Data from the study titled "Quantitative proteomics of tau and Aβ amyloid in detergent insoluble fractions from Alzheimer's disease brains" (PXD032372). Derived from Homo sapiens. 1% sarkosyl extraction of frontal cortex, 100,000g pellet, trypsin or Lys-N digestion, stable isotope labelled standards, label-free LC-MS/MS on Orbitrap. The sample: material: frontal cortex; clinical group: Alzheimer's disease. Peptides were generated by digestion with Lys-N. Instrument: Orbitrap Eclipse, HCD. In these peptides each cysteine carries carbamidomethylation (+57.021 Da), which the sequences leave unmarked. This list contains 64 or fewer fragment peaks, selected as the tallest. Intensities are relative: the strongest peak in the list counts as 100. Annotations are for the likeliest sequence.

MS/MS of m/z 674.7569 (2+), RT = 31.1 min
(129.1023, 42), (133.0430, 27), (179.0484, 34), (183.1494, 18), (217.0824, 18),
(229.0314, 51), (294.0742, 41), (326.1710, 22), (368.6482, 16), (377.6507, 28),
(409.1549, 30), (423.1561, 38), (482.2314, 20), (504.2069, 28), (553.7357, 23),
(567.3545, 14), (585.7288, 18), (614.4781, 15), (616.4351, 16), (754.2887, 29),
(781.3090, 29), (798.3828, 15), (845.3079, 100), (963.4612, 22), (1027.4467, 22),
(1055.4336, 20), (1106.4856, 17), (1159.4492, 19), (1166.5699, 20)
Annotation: 179.05 = y1 +C | 294.07 = y2 +D | 504.21 = y4 +PL | 1159.45 = y9 | 845.31 = b6 | 423.16 = b6++ | 1055.43 = b8 +PL | 585.73 = b9++ +D | 1027.45 = a8 | 326.17 = int PLD | 133.04 = imm C(cam)
What it could be:
  [Acetyl]-M[Oxidation]HRDSCPLDC, probability 0.90
Modified residues: acetylation on the N-terminus and oxidation on M1
Chemical formula: C51H81N17O20S3
Calculated monoisotopic mass: 1347.5006 Da
Share of listed intensity explained: 47%
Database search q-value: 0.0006
Source protein: Serine/arginine-rich splicing factor 3 (SRSF3, P84103)
Species: Homo sapiens
Measured neutral mass: 1347.499 Da
Residues the ladder does not order: H2-C6, P7-L8